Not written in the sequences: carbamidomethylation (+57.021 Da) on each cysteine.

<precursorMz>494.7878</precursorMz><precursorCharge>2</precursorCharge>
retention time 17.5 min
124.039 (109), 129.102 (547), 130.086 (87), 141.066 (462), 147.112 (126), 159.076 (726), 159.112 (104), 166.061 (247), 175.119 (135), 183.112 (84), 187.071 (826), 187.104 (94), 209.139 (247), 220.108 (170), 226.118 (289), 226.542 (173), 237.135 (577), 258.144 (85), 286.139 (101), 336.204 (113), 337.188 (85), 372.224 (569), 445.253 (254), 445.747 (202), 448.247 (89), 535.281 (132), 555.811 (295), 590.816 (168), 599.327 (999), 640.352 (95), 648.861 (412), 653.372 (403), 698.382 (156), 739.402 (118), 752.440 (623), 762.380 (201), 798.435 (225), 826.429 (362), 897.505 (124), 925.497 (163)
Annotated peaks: y1 = 175.12, y5 = 653.37, y6 = 752.44, y7(2+) = 445.25, b2 = 237.14, b3 = 336.20, a2 = 209.14
Possible sequences:
1. VHVVEHLR (prob. 0.99)
Monoisotopic mass: 987.5614 Da
Error: -0.4 ppm
Bonds covered: 4 of 7
Precursor neutral mass: 987.561 Da

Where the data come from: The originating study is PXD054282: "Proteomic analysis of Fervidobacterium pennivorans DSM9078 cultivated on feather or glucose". The sample comes from Fervidobacterium pennivorans DSM 9078. Sample details: strain: DSM 9078; genome: CP003260. The proteins were cleaved with trypsin. The experiment used Orbitrap Exploris 480 as its mass spectrometer.